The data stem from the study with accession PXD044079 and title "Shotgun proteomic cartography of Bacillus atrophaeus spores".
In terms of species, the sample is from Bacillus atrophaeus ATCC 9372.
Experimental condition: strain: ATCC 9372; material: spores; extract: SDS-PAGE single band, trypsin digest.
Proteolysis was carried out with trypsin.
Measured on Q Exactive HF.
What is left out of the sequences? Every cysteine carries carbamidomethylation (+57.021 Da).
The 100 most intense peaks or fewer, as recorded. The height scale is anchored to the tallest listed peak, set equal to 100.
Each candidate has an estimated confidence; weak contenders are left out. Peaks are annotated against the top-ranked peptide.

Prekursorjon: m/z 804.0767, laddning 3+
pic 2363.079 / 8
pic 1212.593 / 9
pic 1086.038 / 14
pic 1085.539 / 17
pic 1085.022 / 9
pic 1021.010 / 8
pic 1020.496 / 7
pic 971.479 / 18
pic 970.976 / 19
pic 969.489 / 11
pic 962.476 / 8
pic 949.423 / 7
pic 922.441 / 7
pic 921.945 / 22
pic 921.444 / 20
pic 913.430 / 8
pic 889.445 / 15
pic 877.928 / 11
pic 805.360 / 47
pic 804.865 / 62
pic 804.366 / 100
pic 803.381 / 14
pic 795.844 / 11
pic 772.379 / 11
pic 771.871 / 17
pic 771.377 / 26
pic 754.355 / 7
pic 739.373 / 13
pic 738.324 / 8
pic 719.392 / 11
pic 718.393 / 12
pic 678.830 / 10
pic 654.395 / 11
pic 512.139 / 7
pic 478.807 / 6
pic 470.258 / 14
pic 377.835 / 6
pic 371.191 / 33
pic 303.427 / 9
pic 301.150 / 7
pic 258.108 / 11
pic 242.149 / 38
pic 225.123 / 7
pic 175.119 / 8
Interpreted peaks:
175.119 → y1 +R
718.393 → y6
969.489 → y8 +NH
1212.593 → y11 +GSV
678.830 → y13++ +GS
771.377 → y15++ +GQ
877.928 → y17++ +NV
921.444 → y18++ +S
970.976 → y19++ +V
1020.496 → y20++ +V
1085.022 → y21++ +E
242.149 → b2 +IQ
371.191 → b3 +E
470.258 → b4 +V
654.395 → y6-CH4SO
739.373 → y15-CH4SO++
889.445 → y18-CH4SO++
962.476 → y19-NH3++
225.123 → b2-NH3
258.108 → int. QE
301.150 → int. VSN
921.945 → y18++ iso1
922.441 → y18++ iso2
971.479 → y19++ iso1
Possible identities:
* IQEVVSNVGQGSGSVNHPM(ox)LVSR (prob. 99%)
Modifications: oxidation on M19
Theoretical neutral mass: 2409.2071 Da
Error: +0.5 ppm
Share of listed intensity explained: 48%
Cleavages seen: 11 of 22
Residues the ladder does not order: I1-Q2, N7-V8, G9-Q10, G11-S12, G13-V15, N16-H17, P18-S22